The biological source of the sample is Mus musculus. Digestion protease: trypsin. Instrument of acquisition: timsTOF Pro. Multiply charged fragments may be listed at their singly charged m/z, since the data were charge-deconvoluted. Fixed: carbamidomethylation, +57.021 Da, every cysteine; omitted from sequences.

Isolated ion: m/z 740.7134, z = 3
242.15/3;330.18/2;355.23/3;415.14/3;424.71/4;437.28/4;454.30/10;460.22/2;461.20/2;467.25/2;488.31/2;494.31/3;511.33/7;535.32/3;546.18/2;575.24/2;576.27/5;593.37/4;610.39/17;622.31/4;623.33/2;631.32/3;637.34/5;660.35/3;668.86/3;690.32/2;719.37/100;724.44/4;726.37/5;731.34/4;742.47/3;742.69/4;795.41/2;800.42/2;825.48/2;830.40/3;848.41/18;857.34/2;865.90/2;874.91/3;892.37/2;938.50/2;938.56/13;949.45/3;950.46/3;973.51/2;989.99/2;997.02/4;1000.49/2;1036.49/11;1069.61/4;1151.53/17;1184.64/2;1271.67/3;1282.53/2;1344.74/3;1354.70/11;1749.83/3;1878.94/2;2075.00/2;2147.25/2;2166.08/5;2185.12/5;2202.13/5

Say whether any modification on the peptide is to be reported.
Affirmative: hydroxyisobutyrylation on K8.

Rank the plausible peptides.
1. QLIVGVNK[hydroxyisobutyryl]MDSTEPPYSQK | 90%

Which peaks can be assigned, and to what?
622.31 y5+
719.37 y6+
848.41 y7+
424.71 y7++
949.45 y8+
1036.49 y9+
1151.53 y10+
576.27 y10++
989.99 y17++
242.15 b2+
355.23 b3+
454.30 b4+
511.33 b5+
610.39 b6+
724.44 b7+
938.56 b8+
1069.61 b9+
535.32 b9++
1184.64 b10+
1271.67 b11+
830.40 y7-H2O+
1749.83 y15-NH3+
874.91 y15-H2O++
2075.00 y18-NH3+
437.28 b4-NH3+
494.31 b5-NH3+
593.37 b6-NH3+
1354.70 b12-H2O+
460.22 int. NK[hydroxyisobutyryl]M
461.20 int. K[hydroxyisobutyryl]MD

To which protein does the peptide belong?
Elongation factor 1-alpha 1 (Eef1a1, P10126), residues 147 to 165.